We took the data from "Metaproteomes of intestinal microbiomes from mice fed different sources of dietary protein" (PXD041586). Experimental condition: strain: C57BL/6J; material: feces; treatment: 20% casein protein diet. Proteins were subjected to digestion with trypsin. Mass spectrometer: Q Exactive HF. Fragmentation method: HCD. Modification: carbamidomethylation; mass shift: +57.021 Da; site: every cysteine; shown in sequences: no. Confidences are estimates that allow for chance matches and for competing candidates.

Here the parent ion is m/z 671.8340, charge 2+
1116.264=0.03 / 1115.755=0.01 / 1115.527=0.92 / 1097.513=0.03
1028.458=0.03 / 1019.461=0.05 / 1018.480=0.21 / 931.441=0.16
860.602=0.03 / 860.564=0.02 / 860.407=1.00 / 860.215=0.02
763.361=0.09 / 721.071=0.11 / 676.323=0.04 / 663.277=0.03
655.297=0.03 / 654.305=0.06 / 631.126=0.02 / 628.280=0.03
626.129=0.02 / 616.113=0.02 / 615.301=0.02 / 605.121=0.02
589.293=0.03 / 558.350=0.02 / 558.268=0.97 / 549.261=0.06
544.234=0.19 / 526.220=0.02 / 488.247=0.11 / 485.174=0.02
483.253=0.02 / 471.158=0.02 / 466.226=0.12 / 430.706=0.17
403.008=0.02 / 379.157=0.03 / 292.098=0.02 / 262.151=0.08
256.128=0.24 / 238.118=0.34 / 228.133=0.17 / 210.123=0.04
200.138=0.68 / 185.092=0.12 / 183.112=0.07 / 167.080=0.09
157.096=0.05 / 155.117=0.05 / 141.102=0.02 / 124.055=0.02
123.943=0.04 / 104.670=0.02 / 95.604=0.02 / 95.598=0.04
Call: NIPSAPSSTPESR
Chance of being right: 0.99
Modified residues: none; Chemical formula: C55H91N17O22; Error: +0.7 ppm; Intensity explained: 83%; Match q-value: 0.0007; From protein: Sucrase-isomaltase, intestinal (Mgam, A0A571BF69); Measured neutral mass: 1341.653 Da; Termini: one end was not made by the enzyme; Residues the ladder does not order: N1-I2, P10-E11, S12-R13
Fragment ions:
mz,ion
860.407,y8
558.268,y11++
1115.527,y11
200.138,a2
238.118,internal-PSA-H2O
256.128,internal-PSA
1018.480,y10
228.133,b2
430.706,y8++
931.441,y9
466.226,y9++
185.092,internal-PS
488.247,y4
763.361,y7
167.080,internal-PS-H2O
262.151,y2
549.261,y11-H2O++
157.096,internal-PS-CO
676.323,y6
210.123,b2-H2O
589.293,y5
1097.513,y11-H2O
483.253,b5